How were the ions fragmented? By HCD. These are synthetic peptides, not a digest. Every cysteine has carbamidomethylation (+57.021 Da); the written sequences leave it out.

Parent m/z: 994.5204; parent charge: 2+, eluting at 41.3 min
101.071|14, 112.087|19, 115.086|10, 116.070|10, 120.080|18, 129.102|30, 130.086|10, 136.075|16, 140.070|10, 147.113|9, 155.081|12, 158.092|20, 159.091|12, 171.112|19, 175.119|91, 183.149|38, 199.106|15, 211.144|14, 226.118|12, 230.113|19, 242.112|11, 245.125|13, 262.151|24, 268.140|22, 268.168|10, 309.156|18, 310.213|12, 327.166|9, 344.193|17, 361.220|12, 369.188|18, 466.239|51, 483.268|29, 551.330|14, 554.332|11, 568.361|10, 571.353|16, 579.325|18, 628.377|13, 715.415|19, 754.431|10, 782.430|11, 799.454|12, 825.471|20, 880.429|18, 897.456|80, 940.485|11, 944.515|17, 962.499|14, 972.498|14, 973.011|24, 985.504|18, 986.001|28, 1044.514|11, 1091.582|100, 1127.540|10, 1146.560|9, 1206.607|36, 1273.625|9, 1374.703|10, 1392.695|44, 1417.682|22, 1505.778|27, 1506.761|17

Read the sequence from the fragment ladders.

For the precursor at m/z 994.5204 in charge state 2+, the neutral mass is 1987.026 Da.

The y-ion series, read from the C-terminus, with a start of 19.018 (water plus a proton):
y1 175.119: +156.101 = R
y2 262.151: +87.032 = S
y3 361.220: +99.069 = V
y5 571.353: +210.133 = a gap, perhaps L/I + P
y6 628.377: +57.024 = G
y7 715.415: +87.038 = S
y9 944.515: +229.100 = a gap, perhaps Q + T
y10 1091.582: +147.067 = F
y11 1206.607: +115.025 = D
y12 1392.695: +186.088 = W
y13 1505.778: +113.083 = L/I
From the final y ion to the whole peptide (MH+): 482.26 = residues not identified by this step

With a proton (1.007) as the starting point, the b ladder from the N-terminus reads:
b2 199.106: +198.099 = a gap, perhaps P + T
b3 327.166: +128.060 = Q
b4 483.268: +156.102 = R
b6 782.430: +299.162 = a gap, perhaps L/I + W
b7 897.456: +115.026 = D
b8 1044.514: +147.058 = F
b10 1273.625: +229.111 = a gap, perhaps Q + T
b12 1417.682: +144.057 = a gap, perhaps G + S

What the steps support is {198.099}QRLWDF{229.111}SG{210.133}VSR; they leave the rest open. I and L are not distinguished.

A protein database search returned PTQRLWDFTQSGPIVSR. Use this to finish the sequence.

PT weighs 198.100, for the gap of 198.099.
TQ weighs 229.106, for the gap of 229.111.
PI weighs 210.137, for the gap of 210.133.
Peptide mass: 1987.028 Da (calculated).

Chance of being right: 0.99
Fragment matches: 1091.582 -> y_10; 175.119 -> y_1; 897.456 -> b_7; 466.239 -> b_4-NH3; 1392.695 -> y_12; 183.149 -> int(PI-CO); 1206.607 -> y_11; 483.268 -> b_4; 986.001 -> precursor-NH3++; 1505.778 -> y_13; 262.151 -> y_2; 1417.682 -> b_12; 158.092 -> y_1-NH3; 715.415 -> y_7; 171.112 -> a_2; 112.087 -> imm(R-NH3); 230.113 -> int(TQ); 880.429 -> b_7-NH3; 309.156 -> b_3-H2O; 120.080 -> imm(F); 579.325 -> b_5-NH3; 985.504 -> precursor-H2O++; 944.515 -> y_9; 344.193 -> y_3-NH3; 571.353 -> y_5; 199.106 -> b_2; 101.071 -> imm(Q); 211.144 -> int(PI); 245.125 -> y_2-NH3; 628.377 -> y_6; 159.091 -> imm(W); 361.220 -> y_3; 310.213 -> int(PIV); 155.081 -> int(GP); 1044.514 -> b_8; 782.430 -> b_6; 554.332 -> y_5-NH3; 242.112 -> int(SGP); 754.431 -> a_6; 268.168 -> int(GPI); 1273.625 -> b_10; 327.166 -> b_3